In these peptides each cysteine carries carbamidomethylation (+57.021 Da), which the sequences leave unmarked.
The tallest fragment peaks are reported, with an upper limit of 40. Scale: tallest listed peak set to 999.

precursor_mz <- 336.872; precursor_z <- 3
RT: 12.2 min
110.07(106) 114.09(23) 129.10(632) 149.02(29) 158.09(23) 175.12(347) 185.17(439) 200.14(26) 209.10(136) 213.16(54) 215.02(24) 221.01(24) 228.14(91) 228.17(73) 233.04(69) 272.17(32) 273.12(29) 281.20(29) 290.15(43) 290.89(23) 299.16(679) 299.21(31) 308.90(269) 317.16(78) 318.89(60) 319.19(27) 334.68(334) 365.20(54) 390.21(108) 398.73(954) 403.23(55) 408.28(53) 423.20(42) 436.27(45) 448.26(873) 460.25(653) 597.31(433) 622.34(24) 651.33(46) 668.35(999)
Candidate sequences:
#1 IVKAHGLDR 0.99
Modified residues: none
Monoisotopic mass: 1007.5876 Da
Intensity explained: 81%
From protein: Cytosolic 5'-nucleotidase 1A (NT5C1A, Q9BXI3)
Protein positions: 224-232
Species: Homo sapiens
Observed mass: 1007.594 Da
Order taken from the database: none
Peak assignments: 110.07 immonium H; 158.09 y1-NH3; 175.12 y1; 185.17 a2; 200.14 internal KA; 209.10 internal AH; 213.16 b2; 228.17 internal VK; 273.12 y2-NH3; 290.15 y2; 299.16 y5++; 299.21 internal VKA; 334.68 y6++; 390.21 y7-NH3++; 398.73 y7++; 403.23 y3; 423.20 internal HGLD; 436.27 internal VKAH; 448.26 y8++; 460.25 y4; 597.31 y5; 651.33 y6-NH3; 668.35 y6

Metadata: Sample origin: Homo sapiens. Protease for the digest: trypsin. Precursors were fragmented using HCD.